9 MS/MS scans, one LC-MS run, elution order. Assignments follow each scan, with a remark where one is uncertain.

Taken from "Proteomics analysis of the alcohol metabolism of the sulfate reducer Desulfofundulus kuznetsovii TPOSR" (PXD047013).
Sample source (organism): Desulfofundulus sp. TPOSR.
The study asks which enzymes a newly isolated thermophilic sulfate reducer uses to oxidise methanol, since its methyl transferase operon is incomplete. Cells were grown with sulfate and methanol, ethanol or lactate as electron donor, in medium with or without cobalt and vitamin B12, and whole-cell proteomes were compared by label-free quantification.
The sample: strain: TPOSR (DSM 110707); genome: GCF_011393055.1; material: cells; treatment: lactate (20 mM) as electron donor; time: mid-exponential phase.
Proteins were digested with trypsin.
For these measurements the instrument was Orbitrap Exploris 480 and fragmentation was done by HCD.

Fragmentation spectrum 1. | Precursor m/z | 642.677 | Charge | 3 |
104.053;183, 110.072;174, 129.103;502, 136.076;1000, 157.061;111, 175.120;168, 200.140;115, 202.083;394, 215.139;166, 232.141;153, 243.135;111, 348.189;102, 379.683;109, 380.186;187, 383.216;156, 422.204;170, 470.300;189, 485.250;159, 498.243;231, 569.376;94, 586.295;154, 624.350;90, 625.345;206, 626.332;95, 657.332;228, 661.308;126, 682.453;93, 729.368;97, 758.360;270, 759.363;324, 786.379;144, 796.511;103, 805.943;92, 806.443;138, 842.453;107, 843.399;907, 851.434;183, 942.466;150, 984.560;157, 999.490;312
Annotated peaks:
348.189,y3
485.250,y4
586.295,y5
657.332,y6
786.379,y7
843.399,y8
422.204,y8²⁺
942.466,y9
999.490,y10
842.453,y16²⁺
243.135,b2
470.300,b4
569.376,b5
682.453,b6
984.560,b9
129.103,y1-H2O
215.139,a2
104.053,M immonium
110.072,H immonium
Interpretation: LEKVVINMGVGEATHNSK, 99%
Apparently also in the isolation window: SNLGLTHHM(ox)FGRDHAGVGTYYDPYDAHR, 5+, precursor 641.50. Ions: y1 175.120, b2 202.083, y3 383.216, y4 498.243, y5 661.308, y6 758.360

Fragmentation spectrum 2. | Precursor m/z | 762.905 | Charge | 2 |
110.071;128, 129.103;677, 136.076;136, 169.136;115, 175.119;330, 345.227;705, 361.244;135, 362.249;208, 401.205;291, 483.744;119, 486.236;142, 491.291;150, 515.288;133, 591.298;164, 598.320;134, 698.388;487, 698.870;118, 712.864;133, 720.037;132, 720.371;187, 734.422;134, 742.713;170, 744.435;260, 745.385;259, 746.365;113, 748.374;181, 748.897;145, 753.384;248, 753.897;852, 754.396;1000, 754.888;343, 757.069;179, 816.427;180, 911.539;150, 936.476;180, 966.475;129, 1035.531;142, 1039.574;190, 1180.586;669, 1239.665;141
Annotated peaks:
175.119,y1
345.227,y3
1039.574,y9
1239.665,y11
698.388,y12²⁺
486.236,b4
966.475,b8
483.744,b8²⁺
1180.586,b10
753.897,precursor-H2O²⁺
754.396,precursor-NH3²⁺
110.071,H immonium
Interpretation: ERAEHVMLVDLGR, 95%

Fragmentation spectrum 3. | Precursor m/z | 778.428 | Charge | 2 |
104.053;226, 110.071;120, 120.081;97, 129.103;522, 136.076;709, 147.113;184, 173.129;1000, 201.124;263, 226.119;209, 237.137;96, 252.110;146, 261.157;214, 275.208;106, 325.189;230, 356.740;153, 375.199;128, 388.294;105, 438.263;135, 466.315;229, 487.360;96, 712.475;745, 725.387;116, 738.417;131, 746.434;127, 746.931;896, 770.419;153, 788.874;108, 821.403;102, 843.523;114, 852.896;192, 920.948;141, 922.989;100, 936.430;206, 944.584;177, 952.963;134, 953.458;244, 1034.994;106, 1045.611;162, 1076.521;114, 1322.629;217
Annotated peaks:
147.113,y1
261.157,y3
375.199,y4
466.315,b4
129.103,y1-H2O
104.053,M immonium
Interpretation: RLPVPM(ox)MNILNGGK, 45%; RLPVPMM(ox)NILNGGK, 45%
Apparently also in the isolation window: SLGPFEPHRLHLDEM(ox)EYTTMPQVLKK, 4+, precursor 778.90. Ions: b2 201.124, y2 275.208, y3 388.294, y4 487.360, y6 712.475, y9 1045.611

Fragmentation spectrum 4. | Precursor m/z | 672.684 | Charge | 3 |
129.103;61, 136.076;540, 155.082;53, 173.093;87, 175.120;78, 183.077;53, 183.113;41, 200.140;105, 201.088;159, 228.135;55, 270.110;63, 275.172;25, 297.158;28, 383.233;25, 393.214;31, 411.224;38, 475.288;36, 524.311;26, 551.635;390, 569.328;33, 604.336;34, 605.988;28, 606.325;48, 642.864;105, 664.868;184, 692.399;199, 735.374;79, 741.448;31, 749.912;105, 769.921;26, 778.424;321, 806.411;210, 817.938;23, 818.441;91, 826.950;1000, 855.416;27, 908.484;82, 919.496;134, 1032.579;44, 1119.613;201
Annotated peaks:
175.120,y1
569.328,y9²⁺
642.864,y10²⁺
692.399,y11²⁺
749.912,y12²⁺
778.424,y13²⁺
826.950,y14²⁺
551.635,y14³⁺
908.484,y15²⁺
605.988,y15³⁺
201.088,b2
817.938,y14-H2O²⁺
818.441,y14-NH3²⁺
183.077,b2-H2O
173.093,a2
155.082,internal PG
200.140,internal NL-CO
228.135,internal NL
270.110,internal PGD
136.076,Y immonium
606.325,y15³⁺+i
Interpretation: EAYPGDVFNLHSRLLER, 99%

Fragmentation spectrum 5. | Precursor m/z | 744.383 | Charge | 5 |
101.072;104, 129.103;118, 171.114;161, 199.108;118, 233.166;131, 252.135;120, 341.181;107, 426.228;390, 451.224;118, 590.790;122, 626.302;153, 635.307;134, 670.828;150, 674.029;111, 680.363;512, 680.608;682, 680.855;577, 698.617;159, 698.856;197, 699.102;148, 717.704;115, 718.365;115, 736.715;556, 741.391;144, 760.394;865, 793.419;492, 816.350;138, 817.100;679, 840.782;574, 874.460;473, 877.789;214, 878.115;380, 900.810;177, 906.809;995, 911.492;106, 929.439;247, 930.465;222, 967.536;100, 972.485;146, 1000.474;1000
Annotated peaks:
426.228,y8²⁺
674.029,y19³⁺
717.704,y20³⁺
736.715,y21³⁺
760.394,y22³⁺
793.419,y23³⁺
817.100,y24³⁺
840.782,y25³⁺
874.460,y26³⁺
906.809,y27³⁺
816.350,b8
929.439,b9
1000.474,b10
635.307,b13²⁺
670.828,b14²⁺
590.790,b12-H2O²⁺
626.302,b13-H2O²⁺
972.485,a10
171.114,internal AV
199.108,internal PT
341.181,internal APTA
Interpretation: GGPGMREMLAPTAAVAGMGLDRDVALLTDGRFSGATR, 90%

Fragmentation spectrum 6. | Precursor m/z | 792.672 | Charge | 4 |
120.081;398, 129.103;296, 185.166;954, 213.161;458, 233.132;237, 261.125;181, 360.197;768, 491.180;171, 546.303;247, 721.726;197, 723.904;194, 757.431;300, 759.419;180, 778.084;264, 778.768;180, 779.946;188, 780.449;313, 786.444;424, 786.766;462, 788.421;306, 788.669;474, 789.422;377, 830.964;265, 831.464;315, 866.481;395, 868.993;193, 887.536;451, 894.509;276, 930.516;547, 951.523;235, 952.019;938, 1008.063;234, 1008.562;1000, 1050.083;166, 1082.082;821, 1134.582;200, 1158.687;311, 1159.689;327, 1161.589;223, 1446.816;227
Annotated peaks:
546.303,y5
789.422,y7
1161.589,y11
757.431,b13²⁺
830.964,b14²⁺
866.481,b15²⁺
930.516,b16²⁺
788.421,precursor-NH3⁴⁺
120.081,F immonium
788.669,precursor-NH3⁴⁺+i
831.464,b14²⁺+i
Interpretation: LRLDLAQYRELAAFAQFGSDLDKATQAR, 90%

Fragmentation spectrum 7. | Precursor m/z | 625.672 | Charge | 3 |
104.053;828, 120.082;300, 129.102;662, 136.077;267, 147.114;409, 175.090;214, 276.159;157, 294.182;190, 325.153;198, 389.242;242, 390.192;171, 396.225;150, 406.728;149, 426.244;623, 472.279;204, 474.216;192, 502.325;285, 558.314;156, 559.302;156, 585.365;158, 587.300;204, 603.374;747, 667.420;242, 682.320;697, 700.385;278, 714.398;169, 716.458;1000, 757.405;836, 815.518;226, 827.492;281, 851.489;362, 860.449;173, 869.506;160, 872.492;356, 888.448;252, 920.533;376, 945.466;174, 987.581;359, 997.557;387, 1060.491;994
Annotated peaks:
147.114,y1
276.159,y2
389.242,y3
502.325,y4
603.374,y5
716.458,y6
815.518,y7
987.581,y9
558.314,y15³⁺
872.492,y16²⁺
474.216,b4
587.300,b5
700.385,b6
757.405,b7
888.448,b8
945.466,b9
1060.491,b10
129.102,y1-H2O
585.365,y5-H2O
175.090,a2
559.302,a5
860.449,a8
104.053,M immonium
Interpretation: MADRILGMGDVLTLIEK, 90%

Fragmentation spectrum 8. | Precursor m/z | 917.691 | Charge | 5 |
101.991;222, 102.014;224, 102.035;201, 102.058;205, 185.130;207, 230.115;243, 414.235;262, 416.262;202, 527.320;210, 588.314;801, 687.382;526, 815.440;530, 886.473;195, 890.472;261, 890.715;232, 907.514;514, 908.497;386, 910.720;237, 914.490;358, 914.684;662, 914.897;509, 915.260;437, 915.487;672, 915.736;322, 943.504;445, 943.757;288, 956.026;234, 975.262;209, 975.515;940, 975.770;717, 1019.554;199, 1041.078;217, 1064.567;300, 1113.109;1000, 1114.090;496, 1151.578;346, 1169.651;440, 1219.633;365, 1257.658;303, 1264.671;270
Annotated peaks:
416.262,y4
588.314,y6
687.382,y7
815.440,y8
1064.567,y20²⁺
1019.554,b17²⁺
1264.671,b21²⁺
1219.633,b31³⁺
Interpretation: MNLRPEEISSIIRQQIEKYQAQIEMRDVGTVIQVGDGIAR, 60%; something unlisted, 40%
Apparently also in the isolation window: LATQIGSGLTGVLYILDEPSIGLHQR, 3+, precursor 917.84. Ions: b2 185.130, b4 414.235, b5 527.320, y8 907.514, y10 1151.578

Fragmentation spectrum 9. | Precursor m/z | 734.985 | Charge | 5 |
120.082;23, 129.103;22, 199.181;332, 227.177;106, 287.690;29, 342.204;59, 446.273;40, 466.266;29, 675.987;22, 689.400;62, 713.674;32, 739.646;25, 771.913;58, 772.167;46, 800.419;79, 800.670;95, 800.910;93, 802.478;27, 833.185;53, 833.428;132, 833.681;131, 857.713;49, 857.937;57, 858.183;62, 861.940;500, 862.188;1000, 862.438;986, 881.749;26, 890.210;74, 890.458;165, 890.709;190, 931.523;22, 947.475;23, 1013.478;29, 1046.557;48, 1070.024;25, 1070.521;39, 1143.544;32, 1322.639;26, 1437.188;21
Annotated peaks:
446.273,y4
287.690,y5²⁺
689.400,y6
802.478,y7
931.523,y8
466.266,y8²⁺
1046.557,y9
227.177,b2
342.204,b3
1070.024,b19²⁺
713.674,b19³⁺
199.181,a2
120.082,F immonium
1070.521,b19²⁺+i
Interpretation: LIDMDEVTTDAVRRAEEHGIIFLDEIDKIASR, 90%